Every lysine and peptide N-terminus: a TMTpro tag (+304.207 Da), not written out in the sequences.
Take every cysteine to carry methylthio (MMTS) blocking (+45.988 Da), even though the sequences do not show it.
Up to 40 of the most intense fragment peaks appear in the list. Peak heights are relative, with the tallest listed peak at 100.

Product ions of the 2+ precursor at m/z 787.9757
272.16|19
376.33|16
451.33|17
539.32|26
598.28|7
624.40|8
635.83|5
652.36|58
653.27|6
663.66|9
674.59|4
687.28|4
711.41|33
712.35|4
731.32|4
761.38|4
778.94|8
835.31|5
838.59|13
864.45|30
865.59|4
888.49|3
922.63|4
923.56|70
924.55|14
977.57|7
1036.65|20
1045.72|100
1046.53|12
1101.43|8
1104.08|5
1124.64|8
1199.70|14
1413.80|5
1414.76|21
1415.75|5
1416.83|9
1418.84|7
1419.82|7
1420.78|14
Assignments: y1 451.33 | y2 598.28 | y3 711.41 | y5 923.56 | y6 1036.65 | y7 1199.70 | b1 376.33 | b2 539.32 | b3 652.36 | b5 864.45 | b6 977.57 | b7 1124.64 | b4-H2O 731.32 | a3 624.40 | parent-H2O^2 778.94 | b3 M+1 653.27 | y3 M+1 712.35 | b5 M+1 865.59 | y5 M+1 924.55
Proposed peptide: AYIPDLFK, probability 99%
Molecular formula: C64[13C]14H121N11[15N]4O18
Backbone bonds with an ion: 6 of 7
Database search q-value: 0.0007
Measured neutral mass: 1573.937 Da
Order not fixed by the main ion series: P4-D5

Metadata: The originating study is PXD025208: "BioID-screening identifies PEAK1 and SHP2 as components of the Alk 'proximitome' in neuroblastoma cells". The sample analysed here came from Homo sapiens. Conditions of this sample: strain: neuroblastoma cell line expressing inducible ALK-BirA*; material: cells; extract: streptavidin pull-down of biotinylated proteins. Protease: trypsin. For these measurements the instrument was Orbitrap Fusion Lumos and fragmentation was done by CID. MS2 resolution: low (0.5 m/z tolerance).